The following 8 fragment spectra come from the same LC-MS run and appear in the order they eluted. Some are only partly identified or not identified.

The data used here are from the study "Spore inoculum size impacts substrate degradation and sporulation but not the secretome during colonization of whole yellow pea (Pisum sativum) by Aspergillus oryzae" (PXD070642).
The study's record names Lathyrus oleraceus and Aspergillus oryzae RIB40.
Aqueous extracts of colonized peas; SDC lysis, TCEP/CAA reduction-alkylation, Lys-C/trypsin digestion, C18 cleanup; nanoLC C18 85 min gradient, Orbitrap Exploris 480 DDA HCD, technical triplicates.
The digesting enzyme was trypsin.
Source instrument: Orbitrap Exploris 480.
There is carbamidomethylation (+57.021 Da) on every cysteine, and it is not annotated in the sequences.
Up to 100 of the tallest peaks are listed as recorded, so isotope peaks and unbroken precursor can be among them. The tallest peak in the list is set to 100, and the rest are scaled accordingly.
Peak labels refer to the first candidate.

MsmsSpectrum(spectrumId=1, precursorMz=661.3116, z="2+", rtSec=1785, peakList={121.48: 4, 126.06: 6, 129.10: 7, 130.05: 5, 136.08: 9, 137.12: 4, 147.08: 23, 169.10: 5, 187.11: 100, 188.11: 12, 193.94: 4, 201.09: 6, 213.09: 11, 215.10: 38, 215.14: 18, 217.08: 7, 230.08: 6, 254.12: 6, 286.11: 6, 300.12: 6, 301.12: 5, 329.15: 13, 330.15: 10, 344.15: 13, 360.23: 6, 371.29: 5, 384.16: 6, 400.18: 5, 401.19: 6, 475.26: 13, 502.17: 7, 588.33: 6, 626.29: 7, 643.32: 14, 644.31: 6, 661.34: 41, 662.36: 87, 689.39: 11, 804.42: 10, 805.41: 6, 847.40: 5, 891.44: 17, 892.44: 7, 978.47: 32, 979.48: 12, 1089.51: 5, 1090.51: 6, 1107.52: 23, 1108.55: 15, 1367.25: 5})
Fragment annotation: 360.23 y3; 475.26 y4; 588.33 y5; 689.39 y6; 804.42 y7; 891.44 y8; 978.47 y9; 1107.52 y10; 215.10 b2; 344.15 b3; 129.10 y1-H2O; 1089.51 y10-H2O; 1090.51 y10-NH3; 187.11 a2; 215.14 internal TI; 217.08 internal ES; 230.08 internal DN; 329.15 internal DNV; 188.11 a2 iso1; 979.48 y9 iso1
Potential peptides: {"DVESSDTIDNVK": 0.99}

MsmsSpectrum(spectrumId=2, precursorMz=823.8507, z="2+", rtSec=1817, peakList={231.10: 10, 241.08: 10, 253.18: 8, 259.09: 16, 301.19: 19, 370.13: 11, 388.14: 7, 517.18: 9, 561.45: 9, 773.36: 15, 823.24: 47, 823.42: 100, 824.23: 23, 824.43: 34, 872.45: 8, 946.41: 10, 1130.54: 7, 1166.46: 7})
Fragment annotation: 301.19 y3; 773.36 y7; 872.45 y8; 1130.54 y10; 259.09 b2; 388.14 b3; 517.18 b4; 241.08 b2-H2O; 370.13 b3-H2O; 231.10 a2
Potential peptides: {"EEEEEEVVEDEPGK": 0.90}

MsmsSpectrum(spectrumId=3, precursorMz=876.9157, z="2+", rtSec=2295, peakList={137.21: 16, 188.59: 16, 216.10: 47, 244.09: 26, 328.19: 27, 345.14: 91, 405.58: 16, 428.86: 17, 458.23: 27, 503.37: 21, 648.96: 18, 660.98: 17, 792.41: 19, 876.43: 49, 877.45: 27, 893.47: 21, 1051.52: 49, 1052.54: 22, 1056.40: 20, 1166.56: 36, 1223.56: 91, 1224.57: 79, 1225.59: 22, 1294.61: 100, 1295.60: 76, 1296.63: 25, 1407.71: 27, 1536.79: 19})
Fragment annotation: 792.41 y7; 893.47 y8; 1051.52 y10; 1166.56 y11; 1223.56 y12; 1294.61 y13; 1407.71 y14; 216.10 b2; 345.14 b3; 458.23 b4; 244.09 internal NE; 1052.54 y10 iso1; 1224.57 y12 iso1
Potential peptides: {"TNELAGDGTTTATCLAR at M+1": 0.99}

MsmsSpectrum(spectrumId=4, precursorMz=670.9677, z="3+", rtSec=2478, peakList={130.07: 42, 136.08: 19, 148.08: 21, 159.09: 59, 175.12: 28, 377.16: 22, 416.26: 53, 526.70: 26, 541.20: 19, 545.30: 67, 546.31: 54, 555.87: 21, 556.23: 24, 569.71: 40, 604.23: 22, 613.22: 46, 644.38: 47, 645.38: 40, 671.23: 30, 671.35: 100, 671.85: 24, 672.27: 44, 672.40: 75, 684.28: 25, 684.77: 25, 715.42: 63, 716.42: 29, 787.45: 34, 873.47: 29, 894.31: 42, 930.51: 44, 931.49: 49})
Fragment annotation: 175.12 y1; 416.26 y4; 545.30 y5; 644.38 y6; 715.42 y7; 873.47 y9; 930.51 y10; 894.31 b8; 604.23 b11-NH3++; 159.09 imm(W); 546.31 y5 iso1; 645.38 y6 iso1; 716.42 y7 iso1
Potential peptides: {"GM[Oxidation]HNHGEDWGSAAVELGAR at M+1": 0.80, "anything else": 0.20}

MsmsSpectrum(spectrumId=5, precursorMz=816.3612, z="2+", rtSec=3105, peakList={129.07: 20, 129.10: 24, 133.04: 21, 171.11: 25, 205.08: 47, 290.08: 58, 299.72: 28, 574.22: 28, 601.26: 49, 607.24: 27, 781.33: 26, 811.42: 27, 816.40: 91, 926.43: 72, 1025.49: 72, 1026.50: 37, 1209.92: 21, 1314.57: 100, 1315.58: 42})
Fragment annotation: 205.08 y2; 607.24 y5; 601.26 b6; 926.43 b9; 1025.49 b10; 1314.57 b12; 171.11 internal IG; 290.08 internal CE; 133.04 imm(C(cam)); 1026.50 b10 iso1; 1315.58 b12 iso1
Potential peptides: {"AKGDNDPLDVCEIGE": 0.90}

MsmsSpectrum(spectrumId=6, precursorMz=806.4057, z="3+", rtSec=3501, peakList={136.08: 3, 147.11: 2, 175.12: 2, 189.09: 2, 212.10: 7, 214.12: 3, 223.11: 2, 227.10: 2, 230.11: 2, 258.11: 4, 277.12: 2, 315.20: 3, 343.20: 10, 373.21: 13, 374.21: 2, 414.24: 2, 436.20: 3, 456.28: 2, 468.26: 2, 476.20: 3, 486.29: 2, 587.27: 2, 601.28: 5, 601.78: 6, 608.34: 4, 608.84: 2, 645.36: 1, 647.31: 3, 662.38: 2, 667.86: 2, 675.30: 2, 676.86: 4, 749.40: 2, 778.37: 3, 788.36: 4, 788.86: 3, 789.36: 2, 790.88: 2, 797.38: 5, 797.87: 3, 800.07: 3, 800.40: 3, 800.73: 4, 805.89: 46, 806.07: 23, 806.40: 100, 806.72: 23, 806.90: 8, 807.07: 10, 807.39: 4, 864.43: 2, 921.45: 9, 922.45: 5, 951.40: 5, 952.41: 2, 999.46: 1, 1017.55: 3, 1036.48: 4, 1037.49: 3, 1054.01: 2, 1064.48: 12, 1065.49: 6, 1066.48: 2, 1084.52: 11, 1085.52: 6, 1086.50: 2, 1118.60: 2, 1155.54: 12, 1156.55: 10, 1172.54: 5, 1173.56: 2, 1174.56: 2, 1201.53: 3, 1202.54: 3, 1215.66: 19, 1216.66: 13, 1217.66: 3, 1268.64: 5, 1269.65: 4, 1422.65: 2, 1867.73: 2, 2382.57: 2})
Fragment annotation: 175.12 y1; 1017.55 y9; 1118.60 y10; 1215.66 y11; 608.34 y11++; 676.86 y12++; 951.40 b8; 476.20 b8++; 1064.48 b9; 1201.53 b10; 601.28 b10++; 667.86 y12-H2O++; 1036.48 a9; 800.07 prec-H2O+++; 806.07 prec+++; 601.78 b10++ iso1; 608.84 y11++ iso1; 800.40 prec-H2O+++ iso1; 800.73 prec-H2O+++ iso2; 1037.49 a9 iso1; 1065.49 b9 iso1; 1066.48 b9 iso2; 1202.54 b10 iso1; 1216.66 y11 iso1; 1217.66 y11 iso2
Potential peptides: {"RDFDSCVAIHPTSAEELVTLR at M+1": 0.90}

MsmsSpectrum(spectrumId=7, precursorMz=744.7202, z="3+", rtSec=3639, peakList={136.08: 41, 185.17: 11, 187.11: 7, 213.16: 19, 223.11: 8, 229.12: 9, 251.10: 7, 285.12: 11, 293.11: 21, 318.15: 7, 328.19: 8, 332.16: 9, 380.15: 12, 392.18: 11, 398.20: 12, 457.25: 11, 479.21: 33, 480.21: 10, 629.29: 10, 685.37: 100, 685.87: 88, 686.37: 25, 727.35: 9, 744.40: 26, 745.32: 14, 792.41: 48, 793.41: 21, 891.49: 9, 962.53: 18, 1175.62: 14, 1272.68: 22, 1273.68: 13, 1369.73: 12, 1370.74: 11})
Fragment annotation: 457.25 y3; 792.41 y6; 891.49 y7; 962.53 y8; 1175.62 y10; 1272.68 y11; 1369.73 y12; 685.37 y12++; 187.11 b2; 479.21 b4; 332.16 b3-H2O; 744.40 prec+++; 185.17 internal VI-CO; 213.16 internal VI; 223.11 internal SY-CO; 229.12 internal EV; 251.10 internal SY; 293.11 internal YE; 380.15 internal SYE; 392.18 internal YEV; 136.08 imm(Y); 480.21 b4 iso1; 685.87 y12++ iso1; 686.37 y12++ iso2; 793.41 y6 iso1; 1273.68 y11 iso1; 1370.74 y12 iso1
Potential peptides: {"VSYEVIGNPPNVAVPTHFYK at M+1": 0.85, "anything else": 0.15}

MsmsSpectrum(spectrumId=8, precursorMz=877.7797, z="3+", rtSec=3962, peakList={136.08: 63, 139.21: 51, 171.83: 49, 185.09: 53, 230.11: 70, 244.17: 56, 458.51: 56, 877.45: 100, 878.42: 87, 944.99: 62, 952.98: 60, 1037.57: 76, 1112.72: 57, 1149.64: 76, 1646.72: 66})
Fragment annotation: 244.17 y2; 1149.64 y11; 944.99 y18++; 230.11 b2; 877.45 prec+++; 136.08 imm(Y)
Potential peptides: {"QTIADNVLTGSYM[Oxidation]ALSNQGGIVHPK at M+1": 0.60, "anything else": 0.40}